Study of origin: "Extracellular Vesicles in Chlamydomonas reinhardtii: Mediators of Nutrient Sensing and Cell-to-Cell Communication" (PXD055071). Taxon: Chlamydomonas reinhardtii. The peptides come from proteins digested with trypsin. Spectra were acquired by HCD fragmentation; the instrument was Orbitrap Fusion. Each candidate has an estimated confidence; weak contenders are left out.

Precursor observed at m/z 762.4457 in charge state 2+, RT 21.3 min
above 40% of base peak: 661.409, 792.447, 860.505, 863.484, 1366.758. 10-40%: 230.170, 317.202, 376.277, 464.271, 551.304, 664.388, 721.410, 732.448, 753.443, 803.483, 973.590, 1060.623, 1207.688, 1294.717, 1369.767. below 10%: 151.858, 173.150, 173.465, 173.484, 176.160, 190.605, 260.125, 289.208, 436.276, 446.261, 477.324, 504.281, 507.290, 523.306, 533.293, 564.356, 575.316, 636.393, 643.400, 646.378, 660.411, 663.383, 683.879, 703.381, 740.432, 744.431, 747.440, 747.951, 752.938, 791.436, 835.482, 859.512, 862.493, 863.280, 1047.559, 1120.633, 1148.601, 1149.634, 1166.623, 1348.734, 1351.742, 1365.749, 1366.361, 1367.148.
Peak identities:
376.277 y1+ +K[TMT6plex]
477.324 y2+ +T
564.356 y3+ +S
661.409 y4+ +P
732.448 y5+ +A
803.483 y6+ +A
860.505 y7+ +G
973.590 y8+ +L
1060.623 y9+ +S
1207.688 y10+ +F
317.202 b1+ +[TMT6plex]-S
464.271 b2+ +F
551.304 b3+ +S
664.388 b4+ +L
721.410 b5+ +G
792.447 b6+ +A
863.484 b7+ +A
1047.559 b9+ +PS
643.400 y4-H2O+
446.261 b2-H2O+
533.293 b3-H2O+
646.378 b4-H2O+
289.208 a1+
436.276 a2+
523.306 a3+
636.393 a4+
753.443 precursor-H2O++
230.170 cleaved tag
Candidate: [TMT6plex]-SFSLGAAPSTK[TMT6plex] (0.99)
Elemental formula: C63[13C]8H116N14[15N]2O20; Monoisotopic mass: 1522.8761 Da; Intensity explained: 75%; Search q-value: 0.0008; Observed mass: 1522.877 Da